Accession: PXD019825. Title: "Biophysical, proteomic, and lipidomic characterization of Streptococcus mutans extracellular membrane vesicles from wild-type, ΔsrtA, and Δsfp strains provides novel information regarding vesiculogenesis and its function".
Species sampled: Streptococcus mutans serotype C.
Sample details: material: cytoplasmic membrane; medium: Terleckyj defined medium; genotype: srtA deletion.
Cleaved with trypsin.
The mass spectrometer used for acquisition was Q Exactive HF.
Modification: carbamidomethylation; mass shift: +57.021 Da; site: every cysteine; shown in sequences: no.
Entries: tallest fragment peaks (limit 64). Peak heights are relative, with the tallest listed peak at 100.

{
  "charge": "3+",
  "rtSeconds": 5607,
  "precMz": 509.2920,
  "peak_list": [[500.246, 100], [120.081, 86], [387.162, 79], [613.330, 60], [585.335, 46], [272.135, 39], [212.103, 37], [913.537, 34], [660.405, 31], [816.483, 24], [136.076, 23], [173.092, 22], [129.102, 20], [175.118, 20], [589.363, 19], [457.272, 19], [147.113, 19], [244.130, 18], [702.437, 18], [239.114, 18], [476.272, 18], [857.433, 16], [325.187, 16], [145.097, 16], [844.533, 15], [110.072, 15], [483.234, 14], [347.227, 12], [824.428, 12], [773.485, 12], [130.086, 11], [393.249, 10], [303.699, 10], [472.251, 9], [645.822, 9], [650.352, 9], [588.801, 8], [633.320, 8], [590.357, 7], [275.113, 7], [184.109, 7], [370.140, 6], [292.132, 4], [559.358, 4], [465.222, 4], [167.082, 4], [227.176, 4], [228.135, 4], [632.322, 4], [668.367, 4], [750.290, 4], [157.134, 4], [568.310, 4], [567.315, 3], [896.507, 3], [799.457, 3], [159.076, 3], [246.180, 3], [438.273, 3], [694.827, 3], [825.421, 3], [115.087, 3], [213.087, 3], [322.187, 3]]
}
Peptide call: RN(deam)DLIPNLLETVK (0.90)
Calculated monoisotopic mass: 1524.8512 Da | Bonds covered: 10 of 12 | Protein: LemA family protein (lemA, Q93D94) | Taxon: Streptococcus mutans | Neutral mass: 1524.854 Da
Fragment annotation: 500.25 [b4] | 387.16 [b3] | 613.33 [b5] | 585.34 [a5] | 272.14 [b2] | 212.10 [int(PN)] | 913.54 [y8] | 816.48 [y7] | 129.10 [y1-H2O] | 457.27 [y8++] | 147.11 [y1] | 702.44 [y6] | 476.27 [y4] | 325.19 [int(IPN)] | 347.23 [y3] | 824.43 [b7] | 130.09 [y1-NH3] | 472.25 [a4] | 184.11 [int(PN-CO)] | 370.14 [b3-NH3] | 227.18 [int(LI)] | 228.14 [int(NL)] | 567.32 [int(PNLLE)] | 896.51 [y8-NH3] | 799.46 [y7-NH3] | 246.18 [y2] | 438.27 [int(LIPN)]